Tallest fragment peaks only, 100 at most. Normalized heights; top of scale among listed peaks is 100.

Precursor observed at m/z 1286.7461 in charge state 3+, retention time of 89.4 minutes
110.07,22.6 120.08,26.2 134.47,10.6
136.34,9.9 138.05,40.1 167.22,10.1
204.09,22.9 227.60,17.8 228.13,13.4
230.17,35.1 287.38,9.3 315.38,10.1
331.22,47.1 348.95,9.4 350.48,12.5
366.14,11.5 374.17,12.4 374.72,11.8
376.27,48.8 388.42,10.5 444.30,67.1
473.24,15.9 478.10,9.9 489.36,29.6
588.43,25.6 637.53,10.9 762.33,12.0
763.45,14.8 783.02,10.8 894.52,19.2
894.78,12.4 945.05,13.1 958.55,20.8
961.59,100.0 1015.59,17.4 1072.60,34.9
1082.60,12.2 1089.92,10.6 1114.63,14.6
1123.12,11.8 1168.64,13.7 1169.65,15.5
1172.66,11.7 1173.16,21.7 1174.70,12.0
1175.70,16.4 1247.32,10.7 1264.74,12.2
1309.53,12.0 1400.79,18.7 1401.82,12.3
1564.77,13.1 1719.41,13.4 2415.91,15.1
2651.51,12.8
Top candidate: (tmt)-TLPQAEALDK(tmt)VYQIDTVINLNVPFEVIK(tmt)
Reliability: 0.99
Alternative assignments: none close
Molecular formula: C170[13C]12H296N37[15N]3O50
Intensity explained: 59%
Bond coverage: 15 of 27
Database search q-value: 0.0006
Source protein: GTP:AMP phosphotransferase AK3, mitochondrial (Ak3, Q9WTP7)
Taxon: Mus musculus
Order not fixed by the main ion series: P3-D9, V11-Y12, I14-D15, N19-L20, N21-V22, P23-E25
Annotation:
376.27  y1
489.36  y2
588.43  y3
961.59  y6
1174.70  y8
1401.82  y10
331.22  b1
444.30  b2
1168.64  b9
763.45  b10 2+
894.52  b12 2+
958.55  b13 2+
1072.60  b15 2+
1123.12  b16 2+
1172.66  b17 2+
228.13  int. IN
374.17  int. PFE
473.24  int. VPFE
120.08  imm F
230.17  cleaved tag
1169.65  b9 13C
1173.16  b17 2+ 13C
1175.70  y8 13C

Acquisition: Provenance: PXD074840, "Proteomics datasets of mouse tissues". Sample from Mus musculus. Recorded for this sample: strain: C57BL/6N; sex: male and female mixed in TMT set. enzyme=trypsin. Measured on Orbitrap Exploris 240 (HCD).